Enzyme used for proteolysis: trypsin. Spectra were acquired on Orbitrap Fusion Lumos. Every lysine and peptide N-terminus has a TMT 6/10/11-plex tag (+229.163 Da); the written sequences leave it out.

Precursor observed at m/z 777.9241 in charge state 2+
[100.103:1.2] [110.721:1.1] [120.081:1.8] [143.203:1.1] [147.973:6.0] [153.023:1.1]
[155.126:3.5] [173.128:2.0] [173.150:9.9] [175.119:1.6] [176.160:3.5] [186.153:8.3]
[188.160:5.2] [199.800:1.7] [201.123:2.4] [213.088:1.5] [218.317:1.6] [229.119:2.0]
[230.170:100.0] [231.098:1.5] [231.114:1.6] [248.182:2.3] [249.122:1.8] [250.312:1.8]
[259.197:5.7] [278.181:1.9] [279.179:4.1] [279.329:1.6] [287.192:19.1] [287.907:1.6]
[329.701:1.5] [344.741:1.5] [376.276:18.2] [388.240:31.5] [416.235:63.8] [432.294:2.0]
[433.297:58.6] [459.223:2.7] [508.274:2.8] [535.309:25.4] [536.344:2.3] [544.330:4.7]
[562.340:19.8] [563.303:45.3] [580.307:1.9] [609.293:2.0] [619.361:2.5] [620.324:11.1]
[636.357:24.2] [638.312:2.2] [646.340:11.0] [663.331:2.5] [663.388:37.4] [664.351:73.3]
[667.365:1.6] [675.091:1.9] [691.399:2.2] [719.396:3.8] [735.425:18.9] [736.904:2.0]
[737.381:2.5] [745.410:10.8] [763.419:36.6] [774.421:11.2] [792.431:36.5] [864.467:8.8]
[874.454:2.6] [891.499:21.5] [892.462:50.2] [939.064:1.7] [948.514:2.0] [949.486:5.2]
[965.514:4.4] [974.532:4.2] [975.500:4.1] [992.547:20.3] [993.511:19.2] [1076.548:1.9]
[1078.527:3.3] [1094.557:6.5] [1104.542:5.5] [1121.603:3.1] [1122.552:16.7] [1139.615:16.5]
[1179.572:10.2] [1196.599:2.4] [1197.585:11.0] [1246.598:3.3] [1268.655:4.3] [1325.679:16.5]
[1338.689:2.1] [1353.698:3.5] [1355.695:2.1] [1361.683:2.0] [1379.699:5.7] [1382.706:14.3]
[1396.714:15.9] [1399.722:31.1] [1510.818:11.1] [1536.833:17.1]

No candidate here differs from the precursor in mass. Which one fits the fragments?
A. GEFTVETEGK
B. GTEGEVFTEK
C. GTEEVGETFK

Final answer: A, GEFTVETEGK.

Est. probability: 0.99
Ions assigned: y1 376.276, y2 433.297, y3 562.340, y4 663.388, y5 792.431, y6 891.499, y7 992.547, y8 1139.615, y9 1268.655, b1 287.192, b2 416.235, b3 563.303, b4 664.351, b5 763.419, b6 892.462, b7 993.511, b8 1122.552, b9 1179.572, y3-H2O 544.330, y5-H2O 774.421, y7-H2O 974.532, y8-H2O 1121.603, b4-H2O 646.340, b5-H2O 745.410, b6-H2O 874.454, b7-H2O 975.500, b8-H2O 1104.542, a1 259.197, a2 388.240, a3 535.309, a4 636.357, a5 735.425, a6 864.467, a7 965.514, a8 1094.557, int TV-CO 173.128, int TV 201.123, int ET-H2O 213.088, int VE 229.119, int ET 231.098, int FT-H2O 231.114, int FT 249.122, imm(F) 120.081, cleaved tag 230.170